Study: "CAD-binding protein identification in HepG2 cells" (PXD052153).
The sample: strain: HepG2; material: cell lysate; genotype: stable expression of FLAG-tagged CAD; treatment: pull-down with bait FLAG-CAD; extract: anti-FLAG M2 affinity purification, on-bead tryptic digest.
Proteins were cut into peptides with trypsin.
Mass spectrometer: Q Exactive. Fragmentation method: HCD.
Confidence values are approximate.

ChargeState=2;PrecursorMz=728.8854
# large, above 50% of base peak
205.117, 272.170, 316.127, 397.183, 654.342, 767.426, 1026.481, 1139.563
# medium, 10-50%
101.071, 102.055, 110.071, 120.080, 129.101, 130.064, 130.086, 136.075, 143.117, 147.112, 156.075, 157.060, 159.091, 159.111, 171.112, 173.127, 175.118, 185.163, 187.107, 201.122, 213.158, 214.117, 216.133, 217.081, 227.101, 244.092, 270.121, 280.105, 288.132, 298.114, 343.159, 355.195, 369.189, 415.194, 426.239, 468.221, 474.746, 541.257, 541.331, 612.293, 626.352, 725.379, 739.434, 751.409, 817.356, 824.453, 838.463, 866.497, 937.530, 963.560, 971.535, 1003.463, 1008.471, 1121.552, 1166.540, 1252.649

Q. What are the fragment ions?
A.
- y2 +VS, 205.117
- y9, 971.535
- b2 +EW, 316.127
- b3 +V, 415.194
- b9, 1026.481
- b10 +I, 1139.563
- b11 +I, 1252.649
- y2-18, 187.107
- b2-18, 298.114
- b3-18, 397.183
- b4-18, 468.221
- b9-18, 1008.471
- b10-18, 1121.552
- a1, 102.055
- a2, 288.132
- int PEK, 355.195
- int PEKAD, 541.257
- int PEKADI, 654.342
- imm(W), 159.091

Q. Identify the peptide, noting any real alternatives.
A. EWVAPEKADIIVS, probability 0.99

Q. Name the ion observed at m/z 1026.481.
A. That peak, m/z 1026.481, is b9: the first 9 residues (EWVAPEKAD), charge 1+.